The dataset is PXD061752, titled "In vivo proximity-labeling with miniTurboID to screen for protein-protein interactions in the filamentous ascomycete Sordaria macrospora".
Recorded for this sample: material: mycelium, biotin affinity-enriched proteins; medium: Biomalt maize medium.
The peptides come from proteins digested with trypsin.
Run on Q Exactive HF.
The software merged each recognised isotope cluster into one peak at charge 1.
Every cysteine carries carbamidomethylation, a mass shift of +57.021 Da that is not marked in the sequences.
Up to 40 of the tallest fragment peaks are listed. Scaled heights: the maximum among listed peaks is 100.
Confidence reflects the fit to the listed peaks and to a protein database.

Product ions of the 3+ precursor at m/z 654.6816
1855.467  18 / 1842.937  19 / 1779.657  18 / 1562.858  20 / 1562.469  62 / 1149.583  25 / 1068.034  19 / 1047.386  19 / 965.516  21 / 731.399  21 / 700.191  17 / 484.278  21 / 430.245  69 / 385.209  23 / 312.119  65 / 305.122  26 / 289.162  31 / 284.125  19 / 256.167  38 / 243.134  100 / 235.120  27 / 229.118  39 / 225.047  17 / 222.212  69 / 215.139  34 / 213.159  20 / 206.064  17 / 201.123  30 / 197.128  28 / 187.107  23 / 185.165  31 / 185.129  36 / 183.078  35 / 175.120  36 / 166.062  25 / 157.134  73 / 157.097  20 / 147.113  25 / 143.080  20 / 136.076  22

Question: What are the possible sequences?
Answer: AAIEVITDPSPHVTLENR (confidence 99%)

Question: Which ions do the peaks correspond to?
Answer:
175.120,y1 +R
289.162,y2 +N
731.399,y6
965.516,y8 +PH
1149.583,y10 +PS
143.080,b2 +AA
256.167,b3 +I
385.209,b4 +E
484.278,b5 +V

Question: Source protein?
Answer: Nucleotide exchange factor Fes1 domain-containing protein (SMACR_04417, A0A8S8ZNA8), residues 79 to 96.

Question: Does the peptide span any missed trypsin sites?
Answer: None present.

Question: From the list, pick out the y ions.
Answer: y1, y2, y6, y8 and y10.